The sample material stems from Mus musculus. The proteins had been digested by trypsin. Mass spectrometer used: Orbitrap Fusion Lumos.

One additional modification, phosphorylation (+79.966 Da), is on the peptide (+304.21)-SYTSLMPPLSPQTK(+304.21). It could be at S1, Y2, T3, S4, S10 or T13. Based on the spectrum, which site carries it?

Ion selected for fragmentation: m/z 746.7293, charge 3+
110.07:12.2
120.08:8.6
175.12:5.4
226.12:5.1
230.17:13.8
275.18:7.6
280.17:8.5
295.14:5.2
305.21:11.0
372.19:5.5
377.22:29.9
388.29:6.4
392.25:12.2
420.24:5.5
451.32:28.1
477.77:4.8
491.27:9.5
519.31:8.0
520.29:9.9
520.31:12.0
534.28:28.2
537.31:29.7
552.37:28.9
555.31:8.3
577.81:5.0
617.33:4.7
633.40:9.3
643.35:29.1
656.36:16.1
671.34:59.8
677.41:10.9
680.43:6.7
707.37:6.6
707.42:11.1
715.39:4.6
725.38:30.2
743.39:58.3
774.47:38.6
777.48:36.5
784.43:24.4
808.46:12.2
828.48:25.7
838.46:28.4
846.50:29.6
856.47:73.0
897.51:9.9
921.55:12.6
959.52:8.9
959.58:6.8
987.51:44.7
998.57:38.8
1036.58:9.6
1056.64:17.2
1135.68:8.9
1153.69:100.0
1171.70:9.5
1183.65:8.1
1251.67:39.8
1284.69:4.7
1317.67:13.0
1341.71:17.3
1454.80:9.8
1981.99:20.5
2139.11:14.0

The peptide is (+304.21)-SYTSLMPPLS(+79.97)PQTK(+304.21); the site is S10. With the modification on S10 there is a fit to y2 at 552.37, y3 at 680.43 and y4 at 777.48; with it on T13 there is not. Judged by b4 at 743.39, b5 at 856.47 and b6 at 987.51, the fit is to S10 and not to S4. The fragment evidence, b4 at 743.39, b5 at 856.47 and b6 at 987.51, agrees with S10 but not with T3.

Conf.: secure
Assigned peaks: 1153.69 is y8-98; 856.47 is b5; 743.39 is b4; 987.51 is b6; 1251.67 is y8; 777.48 is y4; 725.38 is b4-18; 846.50 is y5-98; 552.37 is y2; 838.46 is b5-18; 451.32 is y1; 828.48 is a5; 1056.64 is y7-98; 656.36 is b3; 392.25 is b1; 305.21 is tag ion; 959.52 is a6; 555.31 is b2; 959.58 is y6-98; 680.43 is y3; 226.12 is PQ internal; 577.81 is y7^2+; 617.33 is y8-18^2+; 715.39 is a4
Probably mixed in: (+304.21)-DNHLLGTFDLTGIPPAPR (3+, m/z 746.75): 175.12 is y1; 534.28 is b2; 537.31 is y5; 671.34 is b3; 707.42 is y7; 784.43 is b4; 808.46 is y8; 897.51 is b5; 921.55 is y9; 1036.58 is y10; 1183.65 is y11; 1284.69 is y12; 1317.67 is b9; 1341.71 is y13; 1454.80 is y14